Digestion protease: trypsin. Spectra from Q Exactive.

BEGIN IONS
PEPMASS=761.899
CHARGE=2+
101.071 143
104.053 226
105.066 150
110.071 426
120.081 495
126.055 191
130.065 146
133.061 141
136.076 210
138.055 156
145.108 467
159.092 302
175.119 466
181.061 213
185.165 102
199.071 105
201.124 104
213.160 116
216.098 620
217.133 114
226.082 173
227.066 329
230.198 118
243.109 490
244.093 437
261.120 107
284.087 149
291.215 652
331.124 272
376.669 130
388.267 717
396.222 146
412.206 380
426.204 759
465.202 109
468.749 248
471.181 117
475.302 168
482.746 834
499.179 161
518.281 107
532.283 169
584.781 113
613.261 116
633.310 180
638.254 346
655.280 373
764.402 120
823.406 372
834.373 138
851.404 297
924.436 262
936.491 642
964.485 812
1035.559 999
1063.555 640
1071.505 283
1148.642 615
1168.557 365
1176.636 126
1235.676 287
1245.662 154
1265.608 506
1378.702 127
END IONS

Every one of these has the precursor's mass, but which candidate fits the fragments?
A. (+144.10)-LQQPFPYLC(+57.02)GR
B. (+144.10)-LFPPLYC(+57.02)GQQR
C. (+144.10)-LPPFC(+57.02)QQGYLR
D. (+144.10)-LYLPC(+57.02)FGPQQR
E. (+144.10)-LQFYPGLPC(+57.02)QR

Select C ((+144.10)-LPPFC(+57.02)QQGYLR).

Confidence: very high
What each peak is: 101.071 (immonium Q), 120.081 (immonium F), 136.076 (immonium Y), 145.108 (cleaved tag), 175.119 (y1), 230.198 (a1), 584.781 (y9^2), 633.310 (y10^2), 764.402 (y6), 924.436 (y7), 1071.505 (y8), 1168.557 (y9), 1265.608 (y10)